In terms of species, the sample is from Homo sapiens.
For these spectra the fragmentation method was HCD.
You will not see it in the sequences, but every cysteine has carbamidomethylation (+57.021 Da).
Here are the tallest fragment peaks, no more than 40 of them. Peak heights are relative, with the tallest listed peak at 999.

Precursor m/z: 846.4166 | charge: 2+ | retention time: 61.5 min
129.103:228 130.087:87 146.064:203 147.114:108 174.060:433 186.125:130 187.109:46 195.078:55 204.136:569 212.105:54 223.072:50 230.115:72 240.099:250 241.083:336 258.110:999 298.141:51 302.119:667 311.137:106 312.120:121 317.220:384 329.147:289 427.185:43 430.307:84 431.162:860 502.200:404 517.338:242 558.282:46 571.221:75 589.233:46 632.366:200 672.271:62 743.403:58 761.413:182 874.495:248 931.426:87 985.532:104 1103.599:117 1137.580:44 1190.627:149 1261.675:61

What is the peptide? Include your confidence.
[Acetyl]-MQEASTQLEDSLLGK
Estimated probability: 0.99

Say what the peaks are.
147.11 -> y1 | 204.14 -> y2 | 317.22 -> y3 | 430.31 -> y4 | 517.34 -> y5 | 632.37 -> y6 | 761.41 -> y7 | 874.50 -> y8 | 1103.60 -> y10 | 1190.63 -> y11 | 1261.68 -> y12 | 174.06 -> b1 | 302.12 -> b2 | 431.16 -> b3 | 502.20 -> b4 | 589.23 -> b5 | 931.43 -> b8 | 129.10 -> y1-H2O | 130.09 -> y1-NH3 | 186.13 -> y2-H2O | 187.11 -> y2-NH3 | 743.40 -> y7-H2O | 985.53 -> y9-NH3 | 571.22 -> b5-H2O | 672.27 -> b6-H2O | 146.06 -> a1 | 212.11 -> TQ-H2O internal | 230.12 -> TQ internal | 240.10 -> QE-H2O internal | 258.11 -> QE internal | 311.14 -> QEA-H2O internal | 329.15 -> QEA internal